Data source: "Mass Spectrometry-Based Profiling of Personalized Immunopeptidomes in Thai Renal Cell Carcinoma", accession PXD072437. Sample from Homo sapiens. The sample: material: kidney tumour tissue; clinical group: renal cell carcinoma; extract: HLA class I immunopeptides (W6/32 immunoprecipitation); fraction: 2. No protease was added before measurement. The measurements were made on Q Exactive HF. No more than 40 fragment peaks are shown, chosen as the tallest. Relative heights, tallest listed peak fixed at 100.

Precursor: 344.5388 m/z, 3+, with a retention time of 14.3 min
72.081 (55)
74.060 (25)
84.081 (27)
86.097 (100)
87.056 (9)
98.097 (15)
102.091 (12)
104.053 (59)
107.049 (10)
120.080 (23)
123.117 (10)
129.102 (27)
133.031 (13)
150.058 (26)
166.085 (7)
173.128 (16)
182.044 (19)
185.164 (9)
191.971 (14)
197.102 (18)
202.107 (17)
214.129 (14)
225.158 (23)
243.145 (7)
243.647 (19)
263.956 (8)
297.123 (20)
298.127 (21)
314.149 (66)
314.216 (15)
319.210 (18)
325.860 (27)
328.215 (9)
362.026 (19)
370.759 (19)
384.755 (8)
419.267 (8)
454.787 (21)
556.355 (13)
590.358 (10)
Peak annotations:
150.058	y1 +M
214.129	b2 +GR
556.355	b5 +ITK
328.215	b6++ +V
384.755	b7++ +L
197.102	b2-NH3
319.210	b6-H2O++
72.081	imm(V)
74.060	imm(T)
84.081	imm(K-NH3)
86.097	imm(L/I)
87.056	imm(N)
104.053	imm(M)
Best match: GRITKVLNM [99%]
Precursor error: -1.1 ppm
Intensity explained: 45%
Source protein: Structural maintenance of chromosomes protein 2 (SMC2, O95347)
Species: Homo sapiens
Residues whose order the peaks leave open: G1-R2, I3-K5